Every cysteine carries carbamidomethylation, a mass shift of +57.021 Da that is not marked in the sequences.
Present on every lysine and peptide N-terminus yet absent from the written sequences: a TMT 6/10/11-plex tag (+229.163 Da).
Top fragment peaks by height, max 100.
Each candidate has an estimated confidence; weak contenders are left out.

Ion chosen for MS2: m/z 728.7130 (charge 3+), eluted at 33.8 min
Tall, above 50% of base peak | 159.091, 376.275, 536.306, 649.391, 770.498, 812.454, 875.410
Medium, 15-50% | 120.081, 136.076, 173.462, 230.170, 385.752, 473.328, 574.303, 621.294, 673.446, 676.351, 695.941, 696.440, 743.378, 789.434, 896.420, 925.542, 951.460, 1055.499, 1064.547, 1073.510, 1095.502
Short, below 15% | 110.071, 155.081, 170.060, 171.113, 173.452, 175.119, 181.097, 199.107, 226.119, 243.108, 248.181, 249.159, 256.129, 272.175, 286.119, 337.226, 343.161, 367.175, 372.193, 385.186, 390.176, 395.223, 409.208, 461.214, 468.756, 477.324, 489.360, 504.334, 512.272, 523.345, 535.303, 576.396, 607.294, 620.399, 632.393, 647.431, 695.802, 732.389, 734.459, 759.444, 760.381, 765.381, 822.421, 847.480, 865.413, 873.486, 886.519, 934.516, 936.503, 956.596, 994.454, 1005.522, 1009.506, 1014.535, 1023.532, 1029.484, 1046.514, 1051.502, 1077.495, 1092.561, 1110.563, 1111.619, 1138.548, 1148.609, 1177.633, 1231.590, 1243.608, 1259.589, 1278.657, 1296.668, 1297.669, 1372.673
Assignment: ESQWDPTWLYLCK
Estimated confidence: firm
Chemical formula: C96[13C]8H152N20[15N]2O27S | Precursor mass error: +2.0 ppm | Backbone bonds with an ion: 9 of 12 | Neutral mass: 2183.117 Da
Fragment matches:
  136.076 Y immonium
  159.091 W immonium
  171.113 internal PT-CO
  181.097 internal PT-H2O
  199.107 internal PT
  230.170 tag ion
  367.175 internal PTW-H2O
  376.275 y1
  385.186 internal PTW
  536.306 y2
  574.303 b3
  649.391 y3
  732.389 a4
  760.381 b4
  812.454 y4
  875.410 b5
  925.542 y5
  1055.499 b7-H2O
  1073.510 b7
  1092.561 p^2
  1111.619 y6
  1231.590 a8
  1259.589 b8
  1372.673 b9

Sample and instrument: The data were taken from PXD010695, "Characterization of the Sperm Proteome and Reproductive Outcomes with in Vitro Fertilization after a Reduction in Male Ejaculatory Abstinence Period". This one is from Homo sapiens. The enzyme used for digestion was trypsin. These are HCD spectra acquired on Orbitrap Fusion.